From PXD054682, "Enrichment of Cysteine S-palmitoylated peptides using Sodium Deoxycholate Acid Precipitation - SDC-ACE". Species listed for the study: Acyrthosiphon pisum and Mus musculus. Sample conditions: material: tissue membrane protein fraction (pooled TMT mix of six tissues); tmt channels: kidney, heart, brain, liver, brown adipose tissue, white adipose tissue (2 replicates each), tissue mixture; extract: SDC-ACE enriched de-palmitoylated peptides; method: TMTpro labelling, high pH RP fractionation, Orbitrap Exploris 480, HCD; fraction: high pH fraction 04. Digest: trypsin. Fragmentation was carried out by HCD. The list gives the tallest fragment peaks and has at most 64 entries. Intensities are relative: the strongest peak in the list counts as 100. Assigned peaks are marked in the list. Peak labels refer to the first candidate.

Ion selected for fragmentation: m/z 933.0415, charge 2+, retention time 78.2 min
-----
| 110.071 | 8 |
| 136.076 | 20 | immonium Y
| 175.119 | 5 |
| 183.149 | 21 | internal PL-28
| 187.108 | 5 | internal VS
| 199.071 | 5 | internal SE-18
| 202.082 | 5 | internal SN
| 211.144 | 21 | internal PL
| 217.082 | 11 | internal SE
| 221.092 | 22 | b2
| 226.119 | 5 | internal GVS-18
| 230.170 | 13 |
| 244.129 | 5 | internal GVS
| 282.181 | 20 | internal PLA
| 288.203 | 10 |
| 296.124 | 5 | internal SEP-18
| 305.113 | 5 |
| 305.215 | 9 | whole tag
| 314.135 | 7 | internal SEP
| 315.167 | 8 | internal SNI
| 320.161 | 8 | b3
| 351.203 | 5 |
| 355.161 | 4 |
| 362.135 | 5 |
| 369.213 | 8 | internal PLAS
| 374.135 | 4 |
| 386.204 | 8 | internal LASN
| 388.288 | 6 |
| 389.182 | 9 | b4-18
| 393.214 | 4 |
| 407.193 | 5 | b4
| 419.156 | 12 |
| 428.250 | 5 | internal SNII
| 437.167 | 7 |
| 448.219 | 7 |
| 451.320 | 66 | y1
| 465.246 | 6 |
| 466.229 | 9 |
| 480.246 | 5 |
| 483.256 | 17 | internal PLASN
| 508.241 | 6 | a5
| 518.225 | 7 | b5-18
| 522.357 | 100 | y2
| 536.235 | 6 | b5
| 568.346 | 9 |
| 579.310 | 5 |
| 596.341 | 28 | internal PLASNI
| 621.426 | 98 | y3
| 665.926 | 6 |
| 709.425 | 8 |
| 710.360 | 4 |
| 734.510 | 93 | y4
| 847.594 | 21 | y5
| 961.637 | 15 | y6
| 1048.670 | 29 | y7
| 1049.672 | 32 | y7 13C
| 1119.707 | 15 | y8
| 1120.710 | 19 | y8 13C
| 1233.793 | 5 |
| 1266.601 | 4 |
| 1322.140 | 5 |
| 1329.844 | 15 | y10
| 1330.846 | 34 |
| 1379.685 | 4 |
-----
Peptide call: YGVSEPLASNIIVAK[TMTpro]
Estimated probability: 99%
Not ruled out: n/a
Modifications: a TMTpro tag on K15; Molecular formula: C79[13C]7H142N18[15N]2O25; Mass error: +2.9 ppm; Intensity explained: 79%; Species: Mus musculus; Order not shown by the fragments: Y1-G2, P6-L7